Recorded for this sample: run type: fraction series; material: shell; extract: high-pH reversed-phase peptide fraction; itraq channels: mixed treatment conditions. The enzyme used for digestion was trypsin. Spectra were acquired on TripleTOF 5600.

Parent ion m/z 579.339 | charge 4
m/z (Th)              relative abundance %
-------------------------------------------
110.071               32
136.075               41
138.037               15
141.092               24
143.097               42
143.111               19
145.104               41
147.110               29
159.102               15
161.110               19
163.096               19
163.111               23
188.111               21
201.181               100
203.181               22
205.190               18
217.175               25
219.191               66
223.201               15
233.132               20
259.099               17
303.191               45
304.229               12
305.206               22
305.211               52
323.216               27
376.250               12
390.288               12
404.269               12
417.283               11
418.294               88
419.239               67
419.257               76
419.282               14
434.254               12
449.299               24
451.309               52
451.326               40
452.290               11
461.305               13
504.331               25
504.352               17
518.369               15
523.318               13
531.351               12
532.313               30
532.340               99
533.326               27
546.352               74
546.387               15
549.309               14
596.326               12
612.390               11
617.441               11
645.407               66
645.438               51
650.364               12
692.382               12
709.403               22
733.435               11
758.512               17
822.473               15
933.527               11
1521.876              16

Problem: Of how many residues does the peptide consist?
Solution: The peptide has 12 residues.

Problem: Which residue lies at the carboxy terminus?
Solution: K, lysine.

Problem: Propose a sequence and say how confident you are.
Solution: (+304.21)-LQVFGPNK(+304.21)LEEK(+304.21)
Confidence: 99%

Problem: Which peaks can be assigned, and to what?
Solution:
305.211: cleaved tag
418.294: b1
451.326: y1
518.369: a2
546.352: b2
617.441: a3
645.407: b3
692.382: y3-17
709.403: y3
733.435: y7^2+
822.473: y4